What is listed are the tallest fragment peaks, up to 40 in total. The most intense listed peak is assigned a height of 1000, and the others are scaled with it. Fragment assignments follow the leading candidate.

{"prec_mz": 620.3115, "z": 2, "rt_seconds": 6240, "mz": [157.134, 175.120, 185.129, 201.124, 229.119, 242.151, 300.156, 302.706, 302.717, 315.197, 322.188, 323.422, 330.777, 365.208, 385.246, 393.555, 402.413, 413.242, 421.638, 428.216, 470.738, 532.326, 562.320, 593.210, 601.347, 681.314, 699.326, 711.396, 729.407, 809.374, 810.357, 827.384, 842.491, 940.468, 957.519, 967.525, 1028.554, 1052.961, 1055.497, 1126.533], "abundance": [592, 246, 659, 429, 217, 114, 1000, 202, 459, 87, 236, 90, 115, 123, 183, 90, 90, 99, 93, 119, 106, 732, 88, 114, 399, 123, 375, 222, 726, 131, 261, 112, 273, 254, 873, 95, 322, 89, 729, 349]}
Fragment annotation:
157.134,a2
175.120,y1
185.129,b2
201.124,internal DL-CO
229.119,internal DL
242.151,internal LQ
300.156,b3
322.188,y2
365.208,y6-H3PO4 2+
385.246,a4
413.242,b4
428.216,internal ADLQ
470.738,y7 2+
532.326,y4
601.347,y5-H3PO4
681.314,y5-H2O
699.326,y5
729.407,y6-H3PO4
809.374,y6-H2O
810.357,y6-NH3
827.384,y6
842.491,y7-H3PO4
940.468,y7
957.519,y8-H3PO4
967.525,b9-H3PO4
1028.554,y9-H3PO4
1055.497,y8
1126.533,y9
Plausible peptides:
- IADLQS[+79.9663]PLFR: 99%
Calculated monoisotopic mass: 1238.6060 Da
Cleavages seen: 8 of 9
Protein match: Sacsin (SACS, Q9NZJ4)
Observed mass: 1238.608 Da

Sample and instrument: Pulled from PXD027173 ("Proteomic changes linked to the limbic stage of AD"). The sample comes from Homo sapiens. Conditions of this sample: material: brain tissue, perirhinal cortex; clinical group: Alzheimer's disease (Braak stage III-IV); extract: Fe(III)-IMAC phosphopeptide enrichment. Proteolysis: trypsin. MS/MS on Q Exactive HF, fragmentation by HCD.